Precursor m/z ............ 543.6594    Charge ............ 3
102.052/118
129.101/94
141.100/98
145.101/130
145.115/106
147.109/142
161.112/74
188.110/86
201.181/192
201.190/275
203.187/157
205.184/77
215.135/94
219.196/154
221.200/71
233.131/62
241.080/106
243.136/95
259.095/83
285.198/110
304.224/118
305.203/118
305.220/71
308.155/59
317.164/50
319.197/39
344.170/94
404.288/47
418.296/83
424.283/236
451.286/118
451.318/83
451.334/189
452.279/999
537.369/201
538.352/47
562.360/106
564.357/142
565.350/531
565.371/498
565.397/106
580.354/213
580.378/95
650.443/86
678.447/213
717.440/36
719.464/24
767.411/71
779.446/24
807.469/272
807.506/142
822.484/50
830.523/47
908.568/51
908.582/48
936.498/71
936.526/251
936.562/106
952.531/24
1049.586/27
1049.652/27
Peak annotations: {"451.318": "y1 +K[iTRAQ8plex]", "580.354": "y2 +E", "822.484": "y4 +EL", "452.279": "b1 +[iTRAQ8plex]-F", "565.371": "b2 +L", "678.447": "b3 +L", "807.506": "b4 +E", "936.526": "b5 +E", "1049.586": "b6 +L", "562.360": "y2-H2O", "424.283": "a1", "537.369": "a2", "650.443": "a3", "102.052": "Imm-E"}
Leading candidate: [iTRAQ8plex]-FLLEELEK[iTRAQ8plex] [0.99]
PTMs: an iTRAQ 8-plex tag on the N-terminus and an iTRAQ 8-plex tag on K8
Formula: C62[13C]14H125N15[15N]2O21
Theoretical neutral mass: 1627.9646 Da
Precursor error: -5.1 ppm
Intensity explained: 40%
Bonds covered: 7 of 7
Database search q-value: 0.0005
Protein: Molybdopterin adenylyltransferase (TEU_09180, A0A097QVI5)
Residues: 37-44
Neutral mass: 1627.956 Da
Stretches of unproven order: none

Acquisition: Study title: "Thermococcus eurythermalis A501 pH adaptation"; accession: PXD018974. Sample source (organism): Thermococcus eurythermalis. The proteome of the piezophilic hyperthermophilic archaeon Thermococcus eurythermalis A501 was profiled to study cross-stress adaptation. This dataset covers pH adaptation: cells grown at low pH (pH 4) or high pH (pH 9), compared with optimal conditions (85°C, pH 7, 2.3% NaCl), with four replicate cultures per condition quantified by 8-plex iTRAQ. The sample: strain: A501; material: cells; medium: Thermococcales rich medium; time: mid-exponential phase; mixed conditions: pH 4, pH 7 (control), pH 9; genome: CP008887-CP008888. The sample was digested using trypsin. Spectra from TripleTOF 5600.